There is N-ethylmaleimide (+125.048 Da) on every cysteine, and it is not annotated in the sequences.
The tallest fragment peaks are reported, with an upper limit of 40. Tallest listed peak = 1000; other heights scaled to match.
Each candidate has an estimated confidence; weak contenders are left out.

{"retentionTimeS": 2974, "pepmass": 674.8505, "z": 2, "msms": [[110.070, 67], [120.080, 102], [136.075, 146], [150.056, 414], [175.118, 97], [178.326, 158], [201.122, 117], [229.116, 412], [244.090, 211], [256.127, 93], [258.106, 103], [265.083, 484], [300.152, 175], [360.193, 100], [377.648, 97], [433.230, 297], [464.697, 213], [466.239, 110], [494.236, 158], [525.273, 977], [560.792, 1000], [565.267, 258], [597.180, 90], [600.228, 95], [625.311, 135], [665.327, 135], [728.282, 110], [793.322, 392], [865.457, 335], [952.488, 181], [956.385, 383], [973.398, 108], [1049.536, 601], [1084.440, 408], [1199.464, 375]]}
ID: VEAPSPSHALANR, very high, 99%
Mods: none; Molecular formula: C57H93N19O19; Error: -2.3 ppm; Cleavages seen: 7 of 12; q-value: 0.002; Measured neutral mass: 1347.686 Da; Stretches of unproven order: P6-L10, A11-N12
Annotation: y_1 at 175.118, y_3 at 360.193, y_8 at 865.457, y_8^2 at 433.230, y_9 at 952.488, y_10 at 1049.536, y_10^2 at 525.273, y_11^2 at 560.792, y_12^2 at 625.311, b_2 at 229.116, b_3 at 300.152, a_2 at 201.122, internal APS at 256.127, imm H at 110.070

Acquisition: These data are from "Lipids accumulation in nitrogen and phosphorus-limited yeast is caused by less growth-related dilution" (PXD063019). Species in the dataset: Yarrowia lipolytica and Rhodotorula toruloides. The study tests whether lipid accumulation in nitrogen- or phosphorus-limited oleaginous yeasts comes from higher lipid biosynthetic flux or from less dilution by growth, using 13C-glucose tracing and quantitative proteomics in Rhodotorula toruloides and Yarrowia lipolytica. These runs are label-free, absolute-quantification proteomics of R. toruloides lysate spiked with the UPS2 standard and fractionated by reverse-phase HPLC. Sample conditions: strain: IFO0880; material: cells; method: label-free data-dependent acquisition, Orbitrap Fusion Lumos. The peptides come from proteins digested with trypsin. How were the ions fragmented? By HCD.